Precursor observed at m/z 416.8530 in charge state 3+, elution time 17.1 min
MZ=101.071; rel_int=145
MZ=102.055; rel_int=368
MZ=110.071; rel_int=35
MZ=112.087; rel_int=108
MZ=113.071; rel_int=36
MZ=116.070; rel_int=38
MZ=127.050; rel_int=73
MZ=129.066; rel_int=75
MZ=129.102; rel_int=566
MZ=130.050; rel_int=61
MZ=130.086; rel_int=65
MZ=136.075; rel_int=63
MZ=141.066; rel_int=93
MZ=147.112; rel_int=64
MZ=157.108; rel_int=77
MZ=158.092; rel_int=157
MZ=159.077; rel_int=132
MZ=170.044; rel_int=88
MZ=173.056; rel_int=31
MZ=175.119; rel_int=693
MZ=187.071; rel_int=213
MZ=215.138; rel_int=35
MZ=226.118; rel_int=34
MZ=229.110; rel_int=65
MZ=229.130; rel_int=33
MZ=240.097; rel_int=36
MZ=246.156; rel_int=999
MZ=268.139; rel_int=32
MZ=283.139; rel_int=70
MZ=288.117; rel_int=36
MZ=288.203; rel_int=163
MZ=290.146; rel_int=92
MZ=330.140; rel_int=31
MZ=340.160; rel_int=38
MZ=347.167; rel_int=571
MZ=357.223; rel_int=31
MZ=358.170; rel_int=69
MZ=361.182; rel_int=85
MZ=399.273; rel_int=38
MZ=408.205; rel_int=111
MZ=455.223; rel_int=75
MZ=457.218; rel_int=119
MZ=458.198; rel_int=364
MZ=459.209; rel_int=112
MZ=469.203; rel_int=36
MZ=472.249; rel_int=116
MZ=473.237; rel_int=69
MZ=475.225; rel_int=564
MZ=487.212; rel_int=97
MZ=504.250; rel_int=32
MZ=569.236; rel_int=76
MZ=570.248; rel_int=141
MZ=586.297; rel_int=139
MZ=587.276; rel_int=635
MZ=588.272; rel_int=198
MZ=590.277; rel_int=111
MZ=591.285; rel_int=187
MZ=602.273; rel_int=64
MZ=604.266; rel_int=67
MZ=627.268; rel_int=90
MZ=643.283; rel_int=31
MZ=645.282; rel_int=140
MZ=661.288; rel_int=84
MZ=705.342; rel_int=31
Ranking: {"GDKGETGEQGDR": "confident, 99%"}
Modified residues: none
Elemental formula: C47H77N17O23
Calculated mass: 1247.5378 Da
Intensity explained: 51%
Observed mass: 1247.537 Da
Ion assignments: Imm-Q 101.07 | Imm-E 102.06 | Imm-R-17 112.09 | int TG-18 141.07 | y1-18 157.11 | y1-17 158.09 | int TG 159.08 | b2 173.06 | y1 175.12 | int GE 187.07 | y4-18^2+ 229.11 | b3-18 283.14 | int GET 288.12 | y2 290.15 | y3-17 330.14 | b4-18 340.16 | y3 347.17 | b4 358.17 | y4-18 457.22 | y4-17 458.20 | b5-18 469.20 | y4 475.23 | b5 487.21 | b6-18 570.25 | y5 604.27 | b7-18 627.27 | y6-18 643.28 | b7 645.28 | y6 661.29

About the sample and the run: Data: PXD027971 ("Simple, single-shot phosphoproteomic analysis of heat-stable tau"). The study covers Macaca mulatta and Rattus norvegicus. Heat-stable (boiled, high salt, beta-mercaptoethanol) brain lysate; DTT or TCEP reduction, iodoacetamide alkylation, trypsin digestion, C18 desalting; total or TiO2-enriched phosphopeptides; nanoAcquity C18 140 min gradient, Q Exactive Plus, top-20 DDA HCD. Experimental condition: material: dorsolateral prefrontal cortex; time: 19.5 years of age; age group: aged, low tau phosphorylation; extract: heat-stable fraction, total lysate (unenriched). Proteins were subjected to digestion with trypsin.